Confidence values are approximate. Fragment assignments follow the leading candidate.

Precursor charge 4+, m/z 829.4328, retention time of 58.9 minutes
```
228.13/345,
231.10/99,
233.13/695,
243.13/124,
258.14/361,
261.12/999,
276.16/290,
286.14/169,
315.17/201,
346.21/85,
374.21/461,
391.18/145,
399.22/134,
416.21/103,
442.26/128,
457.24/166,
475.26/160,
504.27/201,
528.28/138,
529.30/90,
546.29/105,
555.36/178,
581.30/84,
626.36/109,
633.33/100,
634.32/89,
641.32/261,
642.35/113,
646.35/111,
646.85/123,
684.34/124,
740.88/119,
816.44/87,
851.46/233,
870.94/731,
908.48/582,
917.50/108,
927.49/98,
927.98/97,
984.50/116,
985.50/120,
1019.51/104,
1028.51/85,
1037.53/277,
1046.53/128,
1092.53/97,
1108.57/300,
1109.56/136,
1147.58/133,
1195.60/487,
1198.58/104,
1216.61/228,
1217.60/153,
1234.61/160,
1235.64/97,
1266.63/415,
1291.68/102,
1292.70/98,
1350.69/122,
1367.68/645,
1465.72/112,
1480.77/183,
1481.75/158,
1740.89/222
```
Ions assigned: 228.13 = internal IN | 231.10 = internal TE | 233.13 = internal PY-CO | 243.13 = internal IE | 258.14 = y(2)-H2O | 261.12 = internal PY | 276.16 = y(2) | 315.17 = internal SIN | 374.21 = internal LPY | 391.18 = y(3) | 416.21 = internal TSIN | 442.26 = b(4) | 475.26 = internal PYIT | 504.27 = y(4) | 546.29 = internal PYITA | 555.36 = b(5) | 633.33 = internal PYITAS | 641.32 = y(5) | 684.34 = y(13)++ | 740.88 = y(14)++ | 816.44 = b(8) | 851.46 = y(7) | 870.94 = y(16)++ | 908.48 = y(8) | 917.50 = b(9) | 927.49 = y(17)++ | 984.50 = y(18)++ | 1019.51 = y(9)-H2O | 1028.51 = b(10)-H2O | 1037.53 = y(9) | 1046.53 = b(10) | 1108.57 = y(10) | 1147.58 = b(11) | 1195.60 = y(11) | 1216.61 = b(12)-H2O | 1217.60 = b(12)-NH3 | 1234.61 = b(12) | 1266.63 = y(12) | 1367.68 = y(13) | 1480.77 = y(14) | 1740.89 = y(16)
Suggested sequence: AKIELSSSTETSINLPYITASAEGPLHLDEK (99%)
Mods: none
Calculated monoisotopic mass: 3313.6929 Da
Precursor mass error: +2.8 ppm
Cleavages seen: 22 of 30
Protein's organism: Streptomyces peucetius
Precursor neutral mass: 3313.702 Da
Order not fixed by the main ion series: A1-E4, P16-Y17, P25-L26, E30-K31

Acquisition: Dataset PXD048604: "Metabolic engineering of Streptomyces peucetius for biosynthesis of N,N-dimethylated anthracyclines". This one is from Streptomyces peucetius subsp. caesius. Cleaved with trypsin. Fragmentation by HCD; spectra measured on Q Exactive HF.